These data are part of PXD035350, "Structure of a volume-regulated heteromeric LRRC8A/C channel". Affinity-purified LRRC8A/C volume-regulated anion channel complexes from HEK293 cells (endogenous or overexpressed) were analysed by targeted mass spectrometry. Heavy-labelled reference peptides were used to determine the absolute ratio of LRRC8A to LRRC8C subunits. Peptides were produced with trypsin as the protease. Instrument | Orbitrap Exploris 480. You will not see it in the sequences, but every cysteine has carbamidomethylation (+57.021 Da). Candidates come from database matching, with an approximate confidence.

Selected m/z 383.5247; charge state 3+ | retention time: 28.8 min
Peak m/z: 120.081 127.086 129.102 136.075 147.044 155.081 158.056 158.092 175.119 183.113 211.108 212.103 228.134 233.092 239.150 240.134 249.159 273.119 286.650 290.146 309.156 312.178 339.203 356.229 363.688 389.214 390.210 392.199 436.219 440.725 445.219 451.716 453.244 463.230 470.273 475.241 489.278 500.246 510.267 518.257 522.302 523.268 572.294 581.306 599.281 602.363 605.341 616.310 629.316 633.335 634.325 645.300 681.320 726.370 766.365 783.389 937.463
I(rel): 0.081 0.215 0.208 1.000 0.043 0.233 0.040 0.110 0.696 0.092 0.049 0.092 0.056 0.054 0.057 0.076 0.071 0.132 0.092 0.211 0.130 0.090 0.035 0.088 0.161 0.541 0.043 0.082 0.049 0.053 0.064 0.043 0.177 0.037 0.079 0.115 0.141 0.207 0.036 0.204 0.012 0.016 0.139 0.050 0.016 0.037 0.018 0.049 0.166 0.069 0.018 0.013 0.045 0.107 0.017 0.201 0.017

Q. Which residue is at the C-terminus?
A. The residue is arginine (R).

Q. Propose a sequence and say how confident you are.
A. GGPGPGPGPYHR - 0.99

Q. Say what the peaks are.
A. 127.086 (int(GP-CO)) | 136.075 (immonium Y) | 155.081 (int(GP)) | 158.092 (y1-NH3) | 175.119 (y1) | 212.103 (b3) | 286.650 (y4(2+)) | 309.156 (int(GPGP)) | 312.178 (y2) | 363.688 (y6(2+)) | 392.199 (y7(2+)) | 440.725 (y8(2+)) | 463.230 (int(PGPGPG)) | 475.241 (y3) | 572.294 (y4) | 629.316 (y5) | 726.370 (y6) | 766.365 (y7-NH3) | 783.389 (y7) | 937.463 (y9)
Likely interfering peptide: KQVNYEVDR, charge 3, m/z 384.20; its peaks: 290.146 (y2) | 356.229 (b3) | 389.214 (y3) | 470.273 (b4) | 518.257 (y4) | 633.335 (b5) | 681.320 (y5)